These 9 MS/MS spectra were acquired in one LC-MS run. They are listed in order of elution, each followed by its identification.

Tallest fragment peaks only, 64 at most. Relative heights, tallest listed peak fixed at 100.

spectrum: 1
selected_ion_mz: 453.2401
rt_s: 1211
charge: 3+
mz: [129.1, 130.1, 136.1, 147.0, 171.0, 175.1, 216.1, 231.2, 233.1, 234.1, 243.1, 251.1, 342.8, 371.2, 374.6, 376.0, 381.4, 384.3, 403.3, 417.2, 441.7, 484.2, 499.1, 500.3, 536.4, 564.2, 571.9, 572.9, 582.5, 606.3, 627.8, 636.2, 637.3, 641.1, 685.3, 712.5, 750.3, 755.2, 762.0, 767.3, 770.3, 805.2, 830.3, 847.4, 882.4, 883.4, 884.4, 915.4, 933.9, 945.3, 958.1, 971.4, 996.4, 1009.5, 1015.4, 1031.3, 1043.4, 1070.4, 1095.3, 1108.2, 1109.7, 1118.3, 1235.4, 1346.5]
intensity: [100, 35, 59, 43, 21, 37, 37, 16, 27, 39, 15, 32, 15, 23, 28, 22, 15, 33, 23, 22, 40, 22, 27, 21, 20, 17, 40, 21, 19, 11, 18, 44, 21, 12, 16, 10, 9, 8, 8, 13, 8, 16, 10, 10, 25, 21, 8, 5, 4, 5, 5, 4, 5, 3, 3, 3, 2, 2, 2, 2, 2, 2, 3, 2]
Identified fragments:
- y1, 147.0
- y6, 767.3
- y6++, 384.3
- y7, 882.4
- y7++, 441.7
- y9++, 571.9
- b2, 216.1
- b8, 1015.4
- b10++, 606.3
- y1-H2O, 129.1
- y4 or b8-H2O++, 499.1
- y10++ or y5, 636.2
Best hit: SQFLDMHRPVK, 0.99
Formula: C60H96N18O16S; Calculated mass: 1356.6972 Da; Precursor error: +0.9 ppm

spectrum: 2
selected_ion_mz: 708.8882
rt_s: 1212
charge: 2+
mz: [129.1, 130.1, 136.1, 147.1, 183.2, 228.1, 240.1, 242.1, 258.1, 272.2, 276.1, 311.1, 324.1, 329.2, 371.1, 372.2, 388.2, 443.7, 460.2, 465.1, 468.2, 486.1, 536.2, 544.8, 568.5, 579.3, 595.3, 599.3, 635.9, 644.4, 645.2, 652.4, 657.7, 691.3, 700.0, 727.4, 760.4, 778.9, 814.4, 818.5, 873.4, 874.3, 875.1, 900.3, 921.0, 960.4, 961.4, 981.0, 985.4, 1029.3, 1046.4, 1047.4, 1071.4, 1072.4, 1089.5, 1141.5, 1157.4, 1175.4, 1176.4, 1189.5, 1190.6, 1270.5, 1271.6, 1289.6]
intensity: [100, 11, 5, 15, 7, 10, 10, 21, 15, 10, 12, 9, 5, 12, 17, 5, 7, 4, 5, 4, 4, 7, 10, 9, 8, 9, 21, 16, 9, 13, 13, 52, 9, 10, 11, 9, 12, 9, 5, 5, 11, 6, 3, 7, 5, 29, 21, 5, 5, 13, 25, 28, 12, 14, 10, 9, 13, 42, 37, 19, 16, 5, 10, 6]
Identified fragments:
- y1, 147.1
- y3, 388.2
- y6, 760.4
- y7, 873.4
- y8, 960.4
- y9++, 544.8
- y10, 1189.5
- y10++, 595.3
- b2, 129.1
- b3, 228.1
- b4, 329.2
- b9, 900.3
- b10, 1029.3
- b11, 1157.4
- b11++, 579.3
- y2-H2O, 242.1
- y3-NH3, 371.1
- y9-NH3, 1071.4
- y11-NH3, 1271.6
- b4-H2O, 311.1
- b12++ or y11-H2O++, 635.9
- prec-H2O++, 700.0
- y3-NH3 isotope, 372.2
- y7 isotope, 874.3
- y8 isotope, 961.4
- y10 isotope, 1190.6
Best hit: GAVTQSLENEKLK, 0.99
Formula: C60H105N17O22; Calculated mass: 1415.7620 Da; Precursor error: -0.1 ppm

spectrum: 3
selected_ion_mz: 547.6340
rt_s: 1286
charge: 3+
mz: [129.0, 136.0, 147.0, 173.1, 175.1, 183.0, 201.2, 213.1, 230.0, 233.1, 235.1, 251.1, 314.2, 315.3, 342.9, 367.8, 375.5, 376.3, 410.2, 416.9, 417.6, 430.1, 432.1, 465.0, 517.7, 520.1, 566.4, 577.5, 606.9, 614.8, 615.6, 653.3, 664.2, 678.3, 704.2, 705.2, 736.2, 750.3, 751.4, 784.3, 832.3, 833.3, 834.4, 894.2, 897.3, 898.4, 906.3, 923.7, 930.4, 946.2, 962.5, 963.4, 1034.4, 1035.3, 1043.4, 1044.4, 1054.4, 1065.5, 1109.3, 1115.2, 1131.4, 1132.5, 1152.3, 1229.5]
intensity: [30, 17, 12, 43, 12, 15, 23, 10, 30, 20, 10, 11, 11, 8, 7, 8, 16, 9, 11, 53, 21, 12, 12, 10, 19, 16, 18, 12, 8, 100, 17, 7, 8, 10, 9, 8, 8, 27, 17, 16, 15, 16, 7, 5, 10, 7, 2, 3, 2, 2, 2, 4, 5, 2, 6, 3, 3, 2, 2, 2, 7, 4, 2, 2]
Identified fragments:
- y1, 175.1
- y8, 784.3
- y9, 897.3
- y10, 1034.4
- y10++, 517.7
- y11, 1131.4
- y11++, 566.4
- y12++, 614.8
- y13++, 664.2
- b2, 201.2
- b3, 314.2
- b9++, 465.0
- b2-H2O, 183.0
- a2, 173.1
- y9 isotope, 898.4
- y10 isotope, 1035.3
- y11 isotope, 1132.5
Best hit: TVLVPPHLAHGESGAR, 0.99
Formula: C72H117N23O21; Calculated mass: 1639.8794 Da; Precursor error: +0.4 ppm

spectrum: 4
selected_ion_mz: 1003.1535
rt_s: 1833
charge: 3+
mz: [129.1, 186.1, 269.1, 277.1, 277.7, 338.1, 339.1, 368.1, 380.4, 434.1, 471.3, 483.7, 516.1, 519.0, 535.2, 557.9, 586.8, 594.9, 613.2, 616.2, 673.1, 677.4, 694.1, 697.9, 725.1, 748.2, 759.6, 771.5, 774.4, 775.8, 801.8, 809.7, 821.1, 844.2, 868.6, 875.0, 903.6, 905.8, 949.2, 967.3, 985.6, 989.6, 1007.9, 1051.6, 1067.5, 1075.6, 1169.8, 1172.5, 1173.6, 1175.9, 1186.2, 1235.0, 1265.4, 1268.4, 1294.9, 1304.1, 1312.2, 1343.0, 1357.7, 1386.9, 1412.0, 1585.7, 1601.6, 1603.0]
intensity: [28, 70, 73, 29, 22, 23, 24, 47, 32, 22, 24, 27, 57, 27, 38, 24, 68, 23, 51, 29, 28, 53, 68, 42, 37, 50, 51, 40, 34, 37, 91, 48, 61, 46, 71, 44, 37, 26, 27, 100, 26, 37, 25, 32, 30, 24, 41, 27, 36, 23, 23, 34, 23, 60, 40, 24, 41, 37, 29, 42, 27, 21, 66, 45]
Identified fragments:
- y10, 1075.6
- y11, 1172.5
- y11++, 586.8
- y16, 1601.6
- y16++, 801.8
- y20++, 1007.9
- y21++, 1051.6
- y23+++, 759.6
- y26++, 1268.4
- y29++, 1412.0
- b2, 186.1
- b21++, 967.3
- b23++, 1067.5
- y1-H2O, 129.1
- y18-H2O++, 905.8
- b4-H2O, 368.1
- b19++ or y27+++, 875.0
Best hit: NATVSGTTSSSDAVQPSASSPSLQSAAEKNK, 0.90
Formula: C121H203N37O52; Calculated mass: 3006.4378 Da; Precursor error: +0.3 ppm

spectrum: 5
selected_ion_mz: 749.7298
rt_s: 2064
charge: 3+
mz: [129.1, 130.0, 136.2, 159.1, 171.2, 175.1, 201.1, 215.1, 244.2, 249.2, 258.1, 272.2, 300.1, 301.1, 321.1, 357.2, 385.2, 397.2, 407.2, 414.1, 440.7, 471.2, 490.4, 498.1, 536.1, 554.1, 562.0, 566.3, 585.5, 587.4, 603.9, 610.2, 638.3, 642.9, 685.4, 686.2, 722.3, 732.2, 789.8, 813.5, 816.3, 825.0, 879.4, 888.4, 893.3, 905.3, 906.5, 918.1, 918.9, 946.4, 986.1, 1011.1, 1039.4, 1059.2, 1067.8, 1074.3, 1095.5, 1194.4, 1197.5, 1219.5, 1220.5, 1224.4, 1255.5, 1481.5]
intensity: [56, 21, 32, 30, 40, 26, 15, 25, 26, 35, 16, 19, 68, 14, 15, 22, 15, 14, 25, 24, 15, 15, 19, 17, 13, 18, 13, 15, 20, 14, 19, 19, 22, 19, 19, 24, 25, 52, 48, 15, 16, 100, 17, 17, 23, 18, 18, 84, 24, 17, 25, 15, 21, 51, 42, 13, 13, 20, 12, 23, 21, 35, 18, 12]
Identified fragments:
- y5, 638.3
- y7, 879.4
- y8++, 498.1
- y9++, 562.0
- y10, 1219.5
- y10++, 610.2
- y13++, 789.8
- y14++, 825.0
- y15++, 918.1
- y17++, 1039.4
- y18++, 1067.8
- b2, 171.2
- b3, 300.1
- y1-H2O, 129.1
- y2-NH3, 258.1
- a3, 272.2
- a4, 385.2
- W immonium, 159.1
- y10 isotope, 1220.5
Best hit: LGELWAEQTPKDKLPHEQK, 0.99
Formula: C101H159N27O31; Calculated mass: 2246.1695 Da; Precursor error: -0.9 ppm

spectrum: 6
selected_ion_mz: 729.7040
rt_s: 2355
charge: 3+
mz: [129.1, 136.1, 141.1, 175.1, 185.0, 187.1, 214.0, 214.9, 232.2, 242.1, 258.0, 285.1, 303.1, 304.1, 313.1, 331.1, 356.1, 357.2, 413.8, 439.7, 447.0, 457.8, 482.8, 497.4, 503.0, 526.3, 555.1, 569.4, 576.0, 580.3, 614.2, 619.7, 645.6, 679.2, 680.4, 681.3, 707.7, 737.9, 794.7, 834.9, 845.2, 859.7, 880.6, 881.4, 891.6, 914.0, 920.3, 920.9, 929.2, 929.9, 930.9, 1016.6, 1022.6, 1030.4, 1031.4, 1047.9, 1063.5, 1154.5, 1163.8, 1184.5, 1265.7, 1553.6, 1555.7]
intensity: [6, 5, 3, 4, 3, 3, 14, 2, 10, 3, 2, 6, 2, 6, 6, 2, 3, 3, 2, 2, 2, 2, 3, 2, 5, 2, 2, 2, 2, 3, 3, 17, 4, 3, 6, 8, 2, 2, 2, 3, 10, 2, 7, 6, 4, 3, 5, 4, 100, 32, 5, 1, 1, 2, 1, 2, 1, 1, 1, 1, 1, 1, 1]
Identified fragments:
- y1, 175.1
- y2, 304.1
- y12++, 645.6
- y13++, 681.3
- y15++, 794.7
- y16++, 845.2
- y18++, 929.2
- y18+++, 619.7
- b3, 232.2
- b3-H2O, 214.0
- b4-H2O, 313.1
Best hit: SGSVPATNLASGDRVVVSGEER, 0.99
Formula: C89H151N29O35; Calculated mass: 2186.0927 Da; Precursor error: -1.2 ppm

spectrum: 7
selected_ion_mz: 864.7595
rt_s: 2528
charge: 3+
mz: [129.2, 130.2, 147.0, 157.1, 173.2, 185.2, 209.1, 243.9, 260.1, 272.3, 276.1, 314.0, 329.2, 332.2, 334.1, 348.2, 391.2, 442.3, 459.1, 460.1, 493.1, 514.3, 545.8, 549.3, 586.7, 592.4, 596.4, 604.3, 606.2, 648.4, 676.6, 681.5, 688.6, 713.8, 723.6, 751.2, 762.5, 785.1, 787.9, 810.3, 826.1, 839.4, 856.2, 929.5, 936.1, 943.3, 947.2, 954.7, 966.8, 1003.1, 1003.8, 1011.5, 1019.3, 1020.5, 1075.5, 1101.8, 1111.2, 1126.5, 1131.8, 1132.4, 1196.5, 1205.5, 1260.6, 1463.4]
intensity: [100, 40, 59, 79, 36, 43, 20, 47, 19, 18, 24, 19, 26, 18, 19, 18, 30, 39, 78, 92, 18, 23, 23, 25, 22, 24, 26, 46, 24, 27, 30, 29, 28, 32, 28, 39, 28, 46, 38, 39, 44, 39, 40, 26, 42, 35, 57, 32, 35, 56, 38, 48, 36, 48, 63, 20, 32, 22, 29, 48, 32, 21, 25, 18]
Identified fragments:
- y1, 147.0
- y2, 260.1
- y3, 391.2
- y6, 762.5
- y8, 1019.3
- y9, 1132.4
- y10, 1260.6
- y11+++, 459.1
- y15++, 947.2
- y16++, 1011.5
- y17++, 1075.5
- b2, 185.2
- b3, 314.0
- b8, 943.3
- b9++, 545.8
- b18++, 1101.8
- a2, 157.1
Best hit: ALEEKENEFQNKLQEQNEMIK, 0.99
Formula: C110H178N30O40S; Calculated mass: 2591.2537 Da; Precursor error: +1.1 ppm

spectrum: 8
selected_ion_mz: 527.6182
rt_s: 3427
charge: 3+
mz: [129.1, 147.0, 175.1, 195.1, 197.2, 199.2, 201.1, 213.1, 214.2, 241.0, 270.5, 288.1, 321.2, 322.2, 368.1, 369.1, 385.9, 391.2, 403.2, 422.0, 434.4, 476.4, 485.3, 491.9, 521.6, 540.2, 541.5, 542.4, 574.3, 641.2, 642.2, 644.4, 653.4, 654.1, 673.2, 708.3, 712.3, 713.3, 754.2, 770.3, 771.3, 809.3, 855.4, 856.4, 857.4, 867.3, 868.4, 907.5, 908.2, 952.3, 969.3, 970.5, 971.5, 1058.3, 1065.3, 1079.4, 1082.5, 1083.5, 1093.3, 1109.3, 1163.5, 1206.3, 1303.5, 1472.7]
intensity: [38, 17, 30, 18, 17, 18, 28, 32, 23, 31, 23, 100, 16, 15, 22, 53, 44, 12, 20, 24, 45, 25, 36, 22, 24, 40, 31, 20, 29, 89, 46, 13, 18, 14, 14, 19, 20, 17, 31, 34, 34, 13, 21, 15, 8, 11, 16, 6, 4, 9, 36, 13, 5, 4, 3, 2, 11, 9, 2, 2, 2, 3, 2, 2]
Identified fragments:
- y1, 175.1
- y2, 288.1
- y3, 403.2
- y4, 540.2
- y4++, 270.5
- y5, 641.2
- y5++, 321.2
- y6, 754.2
- y7, 855.4
- y8, 969.3
- y8++, 485.3
- y9, 1082.5
- y9++, 541.5
- b3, 385.9
- y8-NH3, 952.3
- y9-NH3, 1065.3
- y11-H2O++, 653.4
- b3-H2O, 368.1
- b6-H2O, 708.3
- b7-H2O, 809.3
- y5 isotope, 642.2
- y7 isotope, 856.4
- y8 isotope, 970.5
- y9 isotope, 1083.5
Best hit: QEQIINTLTHDLR, 0.99
Formula: C67H113N21O23; Calculated mass: 1579.8318 Da; Precursor error: +0.6 ppm

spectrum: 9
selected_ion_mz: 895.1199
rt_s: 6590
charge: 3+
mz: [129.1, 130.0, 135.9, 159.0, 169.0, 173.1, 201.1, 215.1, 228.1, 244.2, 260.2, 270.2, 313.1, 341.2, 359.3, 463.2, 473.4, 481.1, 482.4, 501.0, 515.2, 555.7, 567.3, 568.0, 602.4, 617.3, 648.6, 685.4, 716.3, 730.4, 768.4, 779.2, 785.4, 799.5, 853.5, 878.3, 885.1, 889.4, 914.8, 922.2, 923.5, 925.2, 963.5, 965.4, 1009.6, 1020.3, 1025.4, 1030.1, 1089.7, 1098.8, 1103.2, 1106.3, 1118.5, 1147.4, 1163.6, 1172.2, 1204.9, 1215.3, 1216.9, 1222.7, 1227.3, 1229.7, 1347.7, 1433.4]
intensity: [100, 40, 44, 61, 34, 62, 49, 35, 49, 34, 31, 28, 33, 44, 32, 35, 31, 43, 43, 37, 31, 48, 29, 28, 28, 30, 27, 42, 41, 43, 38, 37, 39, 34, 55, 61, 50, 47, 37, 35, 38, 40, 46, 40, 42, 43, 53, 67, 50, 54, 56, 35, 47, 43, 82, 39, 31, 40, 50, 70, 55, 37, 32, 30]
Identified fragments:
- y5, 567.3
- y17++, 925.2
- y19++, 1025.4
- y20++, 1098.8
- y21++, 1163.6
- b2, 159.0
- b4, 359.3
- b19++, 1009.6
- y1-H2O, 129.1
- y17+++ or b6-H2O, 617.3
- y18-H2O+++ or y6-H2O, 648.6
- y9 or b10, 963.5
Best hit: TGSLEFSIAGHPNDFFPVTVSFVSK, 0.90
Formula: C125H183N29O37; Calculated mass: 2682.3330 Da; Precursor error: +1.8 ppm

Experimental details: Species: Xenopus laevis. Sample conditions: material: egg extract; extract: biotinylated H3.3 N-terminal tail peptide pull-down, streptavidin beads. The protease here was trypsin. These are HCD spectra acquired on Orbitrap Fusion. Fragments were measured at unit resolution, so match them within 0.5 m/z.